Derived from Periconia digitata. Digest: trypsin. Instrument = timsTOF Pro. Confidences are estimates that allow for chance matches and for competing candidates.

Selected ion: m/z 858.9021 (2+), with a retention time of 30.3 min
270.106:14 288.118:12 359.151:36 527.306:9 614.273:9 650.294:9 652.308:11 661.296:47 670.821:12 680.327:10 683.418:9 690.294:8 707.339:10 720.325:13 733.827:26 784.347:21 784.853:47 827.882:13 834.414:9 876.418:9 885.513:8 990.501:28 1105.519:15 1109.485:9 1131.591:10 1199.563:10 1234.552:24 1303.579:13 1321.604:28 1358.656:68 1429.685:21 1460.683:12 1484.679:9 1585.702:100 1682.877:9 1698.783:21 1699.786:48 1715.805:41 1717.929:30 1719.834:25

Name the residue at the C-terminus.
Leucine or isoleucine (L/I)

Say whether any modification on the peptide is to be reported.
No, nothing to report.

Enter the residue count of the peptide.
Peptide length = 16 residues.

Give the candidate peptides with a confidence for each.
DTAAPLQHGVDESYTL [99%]

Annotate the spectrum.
{"y12": 1358.66, "y13": 1429.69, "b3": 288.12, "b4": 359.15, "b8": 834.41, "b10": 990.50, "b11": 1105.52, "b12": 1234.55, "b13": 1321.60, "b13^2+": 661.30, "b14": 1484.68, "b15": 1585.70, "y12-H2O^2+": 670.82, "b3-H2O": 270.11, "b7-NH3": 680.33, "b13-H2O": 1303.58, "b13-H2O^2+": 652.31, "b14-H2O^2+": 733.83, "b15-H2O^2+": 784.35, "b15-NH3^2+": 784.85}